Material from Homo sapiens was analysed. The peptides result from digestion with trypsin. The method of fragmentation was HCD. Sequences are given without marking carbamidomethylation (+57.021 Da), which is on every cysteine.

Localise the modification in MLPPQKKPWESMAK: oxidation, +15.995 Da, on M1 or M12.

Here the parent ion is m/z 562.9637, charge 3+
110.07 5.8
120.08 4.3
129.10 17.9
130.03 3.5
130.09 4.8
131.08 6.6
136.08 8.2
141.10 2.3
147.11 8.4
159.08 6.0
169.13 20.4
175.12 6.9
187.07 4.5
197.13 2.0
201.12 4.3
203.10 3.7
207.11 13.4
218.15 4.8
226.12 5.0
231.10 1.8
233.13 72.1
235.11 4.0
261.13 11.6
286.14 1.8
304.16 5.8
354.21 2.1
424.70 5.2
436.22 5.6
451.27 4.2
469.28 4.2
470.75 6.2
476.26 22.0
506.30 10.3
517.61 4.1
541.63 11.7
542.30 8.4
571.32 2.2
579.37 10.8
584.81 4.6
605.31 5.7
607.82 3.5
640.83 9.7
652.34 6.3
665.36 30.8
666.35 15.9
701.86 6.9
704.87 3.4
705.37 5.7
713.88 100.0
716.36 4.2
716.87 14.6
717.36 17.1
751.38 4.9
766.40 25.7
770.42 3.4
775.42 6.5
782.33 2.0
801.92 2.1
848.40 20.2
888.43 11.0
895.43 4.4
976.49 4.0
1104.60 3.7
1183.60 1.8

The observation of y11^2 at 665.36, y12^2 at 713.88 and y7 at 848.40 is consistent with M1 and inconsistent with M12. The site of modification is M1; the peptide is M[Oxidation]LPPQKKPWESMAK.

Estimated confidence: 99%
Peak identities: 129.10 is y1-H2O, 130.09 is y1-NH3, 147.11 is y1, 197.13 is b2-CH4SO, 201.12 is y2-NH3, 218.15 is y2, 226.12 is internal PQ, 233.13 is a2, 261.13 is b2, 354.21 is internal PQK, 424.70 is y7^2, 436.22 is y4, 451.27 is internal PPQK, 476.26 is y12^3, 541.63 is p-CH4SO^3, 579.37 is internal PPQKK, 607.82 is y10-H2O^2, 665.36 is y11^2, 704.87 is y12-H2O^2, 705.37 is y12-NH3^2, 713.88 is y12^2, 770.42 is y13^2, 848.40 is y7, 976.49 is y8, 1104.60 is y9